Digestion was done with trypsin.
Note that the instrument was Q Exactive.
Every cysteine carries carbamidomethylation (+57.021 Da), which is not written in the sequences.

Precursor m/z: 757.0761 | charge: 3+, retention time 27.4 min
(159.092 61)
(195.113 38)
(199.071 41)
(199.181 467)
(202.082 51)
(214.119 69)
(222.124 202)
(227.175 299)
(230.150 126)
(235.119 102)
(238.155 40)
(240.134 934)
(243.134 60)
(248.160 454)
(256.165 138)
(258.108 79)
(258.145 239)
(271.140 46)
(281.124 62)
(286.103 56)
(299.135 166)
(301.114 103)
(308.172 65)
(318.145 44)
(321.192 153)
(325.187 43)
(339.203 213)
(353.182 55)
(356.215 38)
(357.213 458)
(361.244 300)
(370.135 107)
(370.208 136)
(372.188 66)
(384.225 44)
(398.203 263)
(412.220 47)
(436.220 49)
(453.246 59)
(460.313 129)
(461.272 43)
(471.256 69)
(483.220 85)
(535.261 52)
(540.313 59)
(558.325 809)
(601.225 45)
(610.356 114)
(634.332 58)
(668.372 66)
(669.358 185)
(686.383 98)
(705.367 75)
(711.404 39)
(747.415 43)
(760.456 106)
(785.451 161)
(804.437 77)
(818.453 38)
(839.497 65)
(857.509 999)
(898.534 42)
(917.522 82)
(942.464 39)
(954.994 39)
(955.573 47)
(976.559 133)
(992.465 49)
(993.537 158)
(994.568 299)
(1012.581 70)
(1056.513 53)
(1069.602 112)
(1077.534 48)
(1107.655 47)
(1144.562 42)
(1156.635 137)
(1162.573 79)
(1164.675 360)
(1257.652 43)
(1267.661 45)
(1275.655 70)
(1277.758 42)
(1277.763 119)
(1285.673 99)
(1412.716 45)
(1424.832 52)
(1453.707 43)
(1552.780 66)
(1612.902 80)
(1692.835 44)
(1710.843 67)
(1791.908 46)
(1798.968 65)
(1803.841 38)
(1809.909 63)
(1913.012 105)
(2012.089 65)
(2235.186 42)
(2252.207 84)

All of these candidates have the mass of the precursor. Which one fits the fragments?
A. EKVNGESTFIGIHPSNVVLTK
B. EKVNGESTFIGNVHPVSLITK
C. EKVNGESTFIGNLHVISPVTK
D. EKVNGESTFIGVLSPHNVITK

A: EKVNGESTFIGIHPSNVVLTK. Matched b and y ions by option: 24 for A, 16 for B, 14 for C and 20 for D.

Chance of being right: 0.99
Marked peaks: 202.082 internal SN, 214.119 internal VN, 230.150 a2+, 235.119 internal HP, 240.134 b2-H2O+, 248.160 y2+, 258.145 b2+, 271.140 internal VNG, 281.124 internal PSN-H2O, 299.135 internal PSN, 301.114 internal NGE, 308.172 internal GIH, 339.203 b3-H2O+, 357.213 b3+, 361.244 y3+, 398.203 internal PSNV, 453.246 b4-H2O+, 460.313 y4+, 471.256 b4+, 610.356 internal PSNVVL, 760.456 y7+, 839.497 y8-H2O+, 857.509 y8+, 954.994 b18++, 976.559 y9-H2O+, 992.465 b9+, 994.568 y9+, 1107.655 y10+, 1144.562 b11-H2O+, 1162.573 b11+, 1164.675 y11+, 1257.652 b12-H2O+, 1275.655 b12+, 1277.758 y12+, 1412.716 b13+, 1424.832 y13+, 1612.902 y15+, 1692.835 b16-H2O+, 1710.843 b16+, 1791.908 b17-H2O+, 1798.968 y17+, 1809.909 b17+, 1913.012 y18+, 2012.089 y19+